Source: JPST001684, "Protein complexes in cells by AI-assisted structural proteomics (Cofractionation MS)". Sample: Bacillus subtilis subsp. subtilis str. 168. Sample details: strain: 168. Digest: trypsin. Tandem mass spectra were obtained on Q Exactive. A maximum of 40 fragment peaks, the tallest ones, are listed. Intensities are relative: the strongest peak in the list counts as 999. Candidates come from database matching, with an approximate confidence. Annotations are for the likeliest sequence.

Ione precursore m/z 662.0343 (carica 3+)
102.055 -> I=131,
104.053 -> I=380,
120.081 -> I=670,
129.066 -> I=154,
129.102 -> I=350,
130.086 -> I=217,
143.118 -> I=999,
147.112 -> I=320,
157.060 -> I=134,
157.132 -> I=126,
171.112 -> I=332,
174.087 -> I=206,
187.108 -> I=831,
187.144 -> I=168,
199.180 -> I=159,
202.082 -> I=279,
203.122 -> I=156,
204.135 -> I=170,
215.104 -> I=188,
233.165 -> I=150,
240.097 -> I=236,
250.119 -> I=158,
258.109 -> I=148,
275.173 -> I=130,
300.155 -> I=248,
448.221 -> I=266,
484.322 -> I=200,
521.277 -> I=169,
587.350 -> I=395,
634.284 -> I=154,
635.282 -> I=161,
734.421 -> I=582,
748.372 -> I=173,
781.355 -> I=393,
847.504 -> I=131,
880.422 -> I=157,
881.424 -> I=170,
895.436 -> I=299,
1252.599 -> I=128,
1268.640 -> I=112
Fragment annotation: 147.112 -> y1+ +K; 204.135 -> y2+ +G; 275.173 -> y3+ +A; 587.350 -> y7+; 734.421 -> y8+ +F; 847.504 -> y9+ +I; 129.102 -> y1-H2O+; 130.086 -> y1-NH3+; 187.108 -> y2-NH3+; 120.081 -> imm(F)
Candidate: ISGSPQAPALGSAIFGALAAGK, 90%
Chemical formula: C89H146N24O27 | Theoretical neutral mass: 1983.0789 Da | Mass error: +1.1 ppm | Explained intensity: 36% | Neutral mass: 1983.081 Da | Order taken from the database: I1-A13, G16-A19